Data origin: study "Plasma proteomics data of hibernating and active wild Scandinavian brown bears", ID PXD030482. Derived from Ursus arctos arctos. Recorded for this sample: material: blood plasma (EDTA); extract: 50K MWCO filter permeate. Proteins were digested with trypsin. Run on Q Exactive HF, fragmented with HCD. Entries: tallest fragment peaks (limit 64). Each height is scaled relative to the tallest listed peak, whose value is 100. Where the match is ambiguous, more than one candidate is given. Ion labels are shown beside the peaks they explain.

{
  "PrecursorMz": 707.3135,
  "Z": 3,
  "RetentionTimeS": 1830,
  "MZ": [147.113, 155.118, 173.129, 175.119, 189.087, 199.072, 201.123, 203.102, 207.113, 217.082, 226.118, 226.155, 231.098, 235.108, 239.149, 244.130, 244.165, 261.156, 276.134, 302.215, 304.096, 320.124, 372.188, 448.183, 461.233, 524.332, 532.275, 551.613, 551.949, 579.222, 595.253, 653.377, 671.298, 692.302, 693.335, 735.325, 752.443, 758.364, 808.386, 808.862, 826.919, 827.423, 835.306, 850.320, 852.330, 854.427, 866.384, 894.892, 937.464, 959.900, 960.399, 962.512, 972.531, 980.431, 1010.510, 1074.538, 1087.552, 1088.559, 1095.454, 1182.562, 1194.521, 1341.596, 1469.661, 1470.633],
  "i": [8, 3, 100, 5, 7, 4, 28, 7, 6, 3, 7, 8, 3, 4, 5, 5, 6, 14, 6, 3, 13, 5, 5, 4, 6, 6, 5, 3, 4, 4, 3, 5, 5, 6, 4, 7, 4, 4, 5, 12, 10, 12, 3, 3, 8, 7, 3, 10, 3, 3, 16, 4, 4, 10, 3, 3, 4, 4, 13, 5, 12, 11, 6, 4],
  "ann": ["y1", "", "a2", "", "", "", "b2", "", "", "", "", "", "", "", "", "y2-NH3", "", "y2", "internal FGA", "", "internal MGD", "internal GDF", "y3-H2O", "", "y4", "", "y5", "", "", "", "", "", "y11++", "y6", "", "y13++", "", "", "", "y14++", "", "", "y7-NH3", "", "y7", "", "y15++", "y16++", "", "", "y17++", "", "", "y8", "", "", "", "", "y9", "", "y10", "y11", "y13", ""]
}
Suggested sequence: TVMGDFGAFVDKC(+57.02)C(+57.02)AAENK
Certainty: very strong, 99%
PTMs: carbamidomethylation on C13 and carbamidomethylation on C14 | Precursor mass error: +0.7 ppm | Matched intensity: 63% | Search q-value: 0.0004 | Observed mass: 2118.919 Da | Order taken from the database: T1-V2, G7-A8, A16-E17